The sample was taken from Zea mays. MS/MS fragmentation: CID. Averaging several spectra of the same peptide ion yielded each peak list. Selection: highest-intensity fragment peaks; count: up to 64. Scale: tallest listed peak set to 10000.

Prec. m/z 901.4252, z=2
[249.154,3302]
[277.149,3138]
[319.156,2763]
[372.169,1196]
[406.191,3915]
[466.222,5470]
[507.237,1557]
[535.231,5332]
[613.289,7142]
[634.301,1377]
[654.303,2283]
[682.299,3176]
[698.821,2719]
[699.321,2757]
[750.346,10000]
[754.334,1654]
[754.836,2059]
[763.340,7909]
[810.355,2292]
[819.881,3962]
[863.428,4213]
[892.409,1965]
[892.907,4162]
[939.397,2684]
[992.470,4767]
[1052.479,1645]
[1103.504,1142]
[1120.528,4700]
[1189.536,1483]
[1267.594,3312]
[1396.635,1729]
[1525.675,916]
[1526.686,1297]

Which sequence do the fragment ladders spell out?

Converting the precursor at m/z 901.4252 (2+) to neutral mass gives 1800.836 Da.

y-ion ladder, read starting at the C-terminus, from H2O plus a proton (19.018):
y 319.156: +300.138 = maybe H + Y, or N + W; order not shown
y 466.222: +147.066 = F
y 613.289: +147.067 = F
y 750.346: +137.057 = H
y 863.428: +113.082 = L/I
y 992.470: +129.042 = E
y 1120.528: +128.058 = Q
y 1267.594: +147.066 = F
y 1396.635: +129.041 = E
y 1525.675: +129.040 = E
The last y ion falls 276.17 short of MH+, which corresponds to a stretch that the mass alone does not identify

Starting from a proton (1.007), the b series reads from the N-terminus:
b2 277.149: +276.142 = maybe L/I + Y; order not shown
b3 406.191: +129.042 = E
b4 535.231: +129.040 = E
b5 682.299: +147.068 = F
b6 810.355: +128.056 = Q
b7 939.397: +129.042 = E
b8 1052.479: +113.082 = L/I
b9 1189.536: +137.057 = H

What the steps support is {276.142}EEFQELHFF{300.138}; they leave the rest open. Leu and Ile weigh the same, so both are written L.

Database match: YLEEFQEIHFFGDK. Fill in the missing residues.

YL accounts for the 276.142 gap (calc. 276.147).
GDK accounts for the 300.138 gap (calc. 300.143).
Peptide mass: 1800.836 Da (calculated).

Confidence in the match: confident, 99%
Fragment ions:
* 249.154 = a2
* 277.149 = b2
* 319.156 = y3
* 372.169 = int(LEE)
* 406.191 = b3
* 466.222 = y4
* 507.237 = a4
* 535.231 = b4
* 613.289 = y5
* 634.301 = y10^2
* 654.303 = a5
* 682.299 = b5
* 698.821 = y11^2
* 699.321 = y11^2 isotope
* 750.346 = y6
* 754.334 = y12-18^2
* 754.836 = y12-18^2 isotope
* 763.340 = y12^2
* 810.355 = b6
* 819.881 = y13^2
* 863.428 = y7
* 892.409 = precursor-18^2
* 892.907 = precursor-17^2
* 939.397 = b7
* 992.470 = y8
* 1052.479 = b8
* 1103.504 = y9-17
* 1120.528 = y9
* 1189.536 = b9
* 1267.594 = y10
* 1396.635 = y11
* 1525.675 = y12
* 1526.686 = y12 isotope